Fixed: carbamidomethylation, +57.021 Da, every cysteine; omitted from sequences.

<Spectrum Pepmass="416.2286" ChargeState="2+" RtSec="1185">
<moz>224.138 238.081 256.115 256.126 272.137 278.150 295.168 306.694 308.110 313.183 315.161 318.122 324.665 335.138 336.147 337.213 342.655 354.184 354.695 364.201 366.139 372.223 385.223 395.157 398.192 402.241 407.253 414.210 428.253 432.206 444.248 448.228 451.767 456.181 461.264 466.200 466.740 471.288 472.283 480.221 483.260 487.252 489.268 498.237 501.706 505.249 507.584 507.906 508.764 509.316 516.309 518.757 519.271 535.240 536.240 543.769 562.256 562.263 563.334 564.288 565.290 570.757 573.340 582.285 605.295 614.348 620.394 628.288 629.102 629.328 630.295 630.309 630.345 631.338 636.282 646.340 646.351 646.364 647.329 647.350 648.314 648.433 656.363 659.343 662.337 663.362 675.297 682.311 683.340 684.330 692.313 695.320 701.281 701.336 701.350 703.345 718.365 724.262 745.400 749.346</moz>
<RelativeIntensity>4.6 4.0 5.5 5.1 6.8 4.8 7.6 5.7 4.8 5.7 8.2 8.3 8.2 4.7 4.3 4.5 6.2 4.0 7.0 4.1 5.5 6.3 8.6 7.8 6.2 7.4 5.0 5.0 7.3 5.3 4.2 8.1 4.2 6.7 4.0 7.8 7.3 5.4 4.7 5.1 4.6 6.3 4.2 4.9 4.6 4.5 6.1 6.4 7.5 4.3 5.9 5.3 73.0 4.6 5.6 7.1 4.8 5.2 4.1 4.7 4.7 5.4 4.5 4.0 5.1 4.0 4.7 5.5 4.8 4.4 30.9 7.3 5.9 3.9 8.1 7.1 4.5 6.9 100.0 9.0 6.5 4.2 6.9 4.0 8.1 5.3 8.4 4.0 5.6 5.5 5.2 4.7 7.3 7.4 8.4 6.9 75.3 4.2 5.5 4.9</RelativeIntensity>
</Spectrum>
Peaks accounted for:
| m/z | ion |
|---|---|
| 647.33 | y5 |
| 718.37 | y6 |
| 519.27 | y4 |
| 318.12 | y2-NH3 |
| 448.23 | y3 |
| 701.34 | y6-NH3 |
| 630.31 | y5-NH3 |
| 313.18 | b3 |
Shortlist: {"LAQAICR": 0.85}
Monoisotopic mass: 830.4433 Da
Precursor mass error: -0.7 ppm
Backbone bonds with an ion: 4 of 6
Protein: Small ribosomal subunit protein uS13 (rps13, A0ABY6I0N7)
Protein's organism: Candidatus Lokiarchaeum
Observed mass: 830.443 Da
Residues whose order the peaks leave open: I5-R7

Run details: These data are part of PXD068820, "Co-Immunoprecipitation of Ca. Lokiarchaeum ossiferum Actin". Biological source: Candidatus Lokiarchaeum ossiferum. Sample details: material: formaldehyde-crosslinked cell lysate; treatment: anti-Lokiactin antibody pull-down; extract: immunoprecipitation, on-bead digest. The peptides result from digestion with trypsin. Mass spectrometer: timsTOF HT.